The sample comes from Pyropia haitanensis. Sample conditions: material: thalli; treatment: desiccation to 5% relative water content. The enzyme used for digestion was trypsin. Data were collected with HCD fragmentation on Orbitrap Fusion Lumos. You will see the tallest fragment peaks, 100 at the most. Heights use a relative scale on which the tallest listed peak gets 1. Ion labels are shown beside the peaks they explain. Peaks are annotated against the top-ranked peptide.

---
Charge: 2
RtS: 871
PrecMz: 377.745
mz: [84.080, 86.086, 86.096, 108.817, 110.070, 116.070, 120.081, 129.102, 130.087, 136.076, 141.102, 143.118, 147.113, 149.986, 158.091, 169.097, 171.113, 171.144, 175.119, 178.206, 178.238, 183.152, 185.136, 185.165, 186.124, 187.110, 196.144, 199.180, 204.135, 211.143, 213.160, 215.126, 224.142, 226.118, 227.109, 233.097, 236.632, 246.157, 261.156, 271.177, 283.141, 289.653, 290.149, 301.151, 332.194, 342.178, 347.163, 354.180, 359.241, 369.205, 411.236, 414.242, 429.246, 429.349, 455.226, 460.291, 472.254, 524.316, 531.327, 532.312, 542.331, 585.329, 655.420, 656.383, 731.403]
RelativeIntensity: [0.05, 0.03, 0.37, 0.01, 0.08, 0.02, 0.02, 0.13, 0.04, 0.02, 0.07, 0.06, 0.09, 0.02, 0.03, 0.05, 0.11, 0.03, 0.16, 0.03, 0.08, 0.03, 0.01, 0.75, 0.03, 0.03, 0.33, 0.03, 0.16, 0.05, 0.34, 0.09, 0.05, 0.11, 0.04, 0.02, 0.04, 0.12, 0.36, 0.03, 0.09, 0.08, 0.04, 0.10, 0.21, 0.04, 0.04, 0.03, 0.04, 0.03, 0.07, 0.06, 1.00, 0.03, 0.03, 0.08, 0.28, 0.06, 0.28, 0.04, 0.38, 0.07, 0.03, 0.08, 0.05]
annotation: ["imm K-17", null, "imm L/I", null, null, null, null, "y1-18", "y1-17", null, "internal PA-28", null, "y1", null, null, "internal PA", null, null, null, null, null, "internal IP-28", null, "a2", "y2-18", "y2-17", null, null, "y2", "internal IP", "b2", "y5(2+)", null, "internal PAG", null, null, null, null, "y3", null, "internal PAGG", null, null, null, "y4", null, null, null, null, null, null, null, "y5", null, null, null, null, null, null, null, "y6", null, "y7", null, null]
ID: VIIPAGGK (99%)
Mods: none; Chemical formula: C35H63N9O9; Calculated mass: 753.4749 Da; Cleavages seen: 7 of 7; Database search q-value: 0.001; From protein: Uncharacterized protein (I4F81_011733, A0ACC3CG36); Precursor neutral mass: 753.475 Da